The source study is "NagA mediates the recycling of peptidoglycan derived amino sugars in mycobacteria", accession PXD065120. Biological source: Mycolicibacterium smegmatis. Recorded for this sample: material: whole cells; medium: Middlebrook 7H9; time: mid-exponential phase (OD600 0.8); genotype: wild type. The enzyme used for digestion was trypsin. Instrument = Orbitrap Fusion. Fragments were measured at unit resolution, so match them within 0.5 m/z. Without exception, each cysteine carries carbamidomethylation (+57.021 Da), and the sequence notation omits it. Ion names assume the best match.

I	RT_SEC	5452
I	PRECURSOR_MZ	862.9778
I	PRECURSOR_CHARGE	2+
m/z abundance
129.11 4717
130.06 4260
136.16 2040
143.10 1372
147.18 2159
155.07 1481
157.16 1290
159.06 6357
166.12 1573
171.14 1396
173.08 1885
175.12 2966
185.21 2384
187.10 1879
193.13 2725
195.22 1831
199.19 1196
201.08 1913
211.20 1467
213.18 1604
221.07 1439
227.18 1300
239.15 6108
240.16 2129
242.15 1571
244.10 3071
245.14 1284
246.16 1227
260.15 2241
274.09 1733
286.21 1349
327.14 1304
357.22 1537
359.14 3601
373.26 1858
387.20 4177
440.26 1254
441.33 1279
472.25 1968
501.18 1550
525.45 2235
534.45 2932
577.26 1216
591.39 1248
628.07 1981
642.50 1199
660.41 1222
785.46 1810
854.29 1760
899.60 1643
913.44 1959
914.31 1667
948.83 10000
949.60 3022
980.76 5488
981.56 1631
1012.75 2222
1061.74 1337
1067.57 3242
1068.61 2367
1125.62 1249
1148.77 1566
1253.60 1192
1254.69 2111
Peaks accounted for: 159.06 immonium W | 239.15 b2 | 129.11 y1-H2O | 1067.57 b11 | 534.45 b11²⁺ | 1068.61 b11 M+1 | 260.15 y2 | 147.18 y1 | 472.25 y4 | 373.26 y3 | 854.29 precursor-H2O²⁺ | 242.15 y2-H2O | 1148.77 y10 | 211.20 a2 | 221.07 b2-H2O | 1061.74 y9 | 577.26 b6 | 1253.60 b12
Peptide call: HTGPAISAFNAWVLLK - high, 99%
Share of listed intensity explained: 31% | Backbone bonds with an ion: 8 of 15 | Species: Mycolicibacterium smegmatis | Precursor neutral mass: 1723.941 Da | Order taken from the database: H1-T2, G3-I6, A8-A11